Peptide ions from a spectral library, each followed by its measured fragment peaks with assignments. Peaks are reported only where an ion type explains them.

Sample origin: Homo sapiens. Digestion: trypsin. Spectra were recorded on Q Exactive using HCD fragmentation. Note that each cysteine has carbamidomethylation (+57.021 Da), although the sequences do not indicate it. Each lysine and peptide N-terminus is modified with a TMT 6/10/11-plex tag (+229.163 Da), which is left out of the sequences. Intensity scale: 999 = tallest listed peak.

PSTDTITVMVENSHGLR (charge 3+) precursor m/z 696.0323
104.053,161 "Imm-M";
110.072,409 "Imm-H";
173.129,124 "int. TV-28";
175.119,376 "y(1)";
201.124,124 "int. TV";
203.121,149 "int. VM-28";
230.171,881 "intact tag";
231.117,89 "int. VM";
345.226,102 "y(3)";
482.285,119 "y(4)";
515.304,88 "b(3)";
569.317,147 "y(5)";
630.331,692 "b(4)";
666.333,76 "y(6)-17";
683.359,299 "y(6)";
713.369,212 "b(5)-18";
731.378,999 "b(5)";
795.378,66 "y(7)-17";
816.463,119 "a(6)";
844.461,326 "b(6)";
894.446,67 "y(8)-17";
911.471,526 "y(8)";
927.501,449 "b(7)-18";
945.509,319 "b(7)";
1042.511,515 "y(9)";
1141.581,191 "y(10)";
1242.620,160 "y(11)"
Probability correct: 99%

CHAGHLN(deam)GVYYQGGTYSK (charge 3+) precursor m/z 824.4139
110.072,468 "Imm-H";
136.076,427 "Imm-Y";
230.171,999 "intact tag";
299.141,94 "int. YY-28";
327.136,93 "int. YY";
376.276,630 "y(1)";
390.206,173 "b(1)";
396.693,793 "b(5)(2+)";
453.236,344 "b(6)(2+)";
463.309,556 "y(2)";
476.263,96 "y(7)-18(2+)";
499.269,101 "a(2)";
510.750,628 "b(7)(2+)";
527.263,253 "b(2)";
539.259,734 "b(8)(2+)";
579.795,100 "b(9)-18(2+)";
588.795,543 "b(9)(2+)";
598.298,397 "b(3)";
626.374,409 "y(3)";
655.322,569 "b(4)";
670.326,264 "b(10)(2+)";
727.421,225 "y(4)";
764.383,288 "a(5)";
784.441,277 "y(5)";
792.376,448 "b(5)";
841.465,953 "y(6)";
905.468,208 "b(6)";
952.498,218 "y(7)-17";
969.523,307 "y(7)";
1020.493,191 "b(7)";
1132.586,314 "y(8)";
1295.653,166 "y(9)";
1451.733,129 "y(11)"
Probability correct: 99%

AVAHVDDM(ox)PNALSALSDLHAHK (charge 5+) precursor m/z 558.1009
110.072,676 "Imm-H";
212.104,173 "int. PN";
230.171,529 "intact tag";
304.690,199 "b(4)(2+)";
361.220,150 "y(4)(2+)";
376.276,999 "y(1)";
400.279,96 "b(2)";
411.742,97 "b(6)(2+)";
417.762,108 "y(5)(2+)";
469.251,578 "b(7)(2+)";
471.314,240 "b(3)";
513.336,419 "y(2)";
518.792,184 "y(7)(2+)";
542.768,568 "b(8)(2+)";
575.337,169 "y(8)(2+)";
584.373,388 "y(3)";
610.853,118 "y(9)(2+)";
648.318,205 "b(10)(2+)";
654.369,281 "y(10)(2+)";
683.839,83 "b(11)(2+)";
684.336,85 "b(11)(2+) iso1";
721.437,117 "y(4)";
937.497,92 "b(7)"
Probability correct: 98%

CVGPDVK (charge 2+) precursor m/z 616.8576
230.170,999 "intact tag";
362.205,378 "a(1)";
376.275,442 "y(1)";
390.201,892 "b(1)";
461.277,186 "a(2)";
475.344,764 "y(2)";
489.269,315 "b(2)";
546.291,211 "b(3)";
687.426,207 "y(4)";
744.445,585 "y(5)";
758.369,718 "b(5)";
843.516,351 "y(6)";
857.444,142 "b(6)"
Probability correct: 95%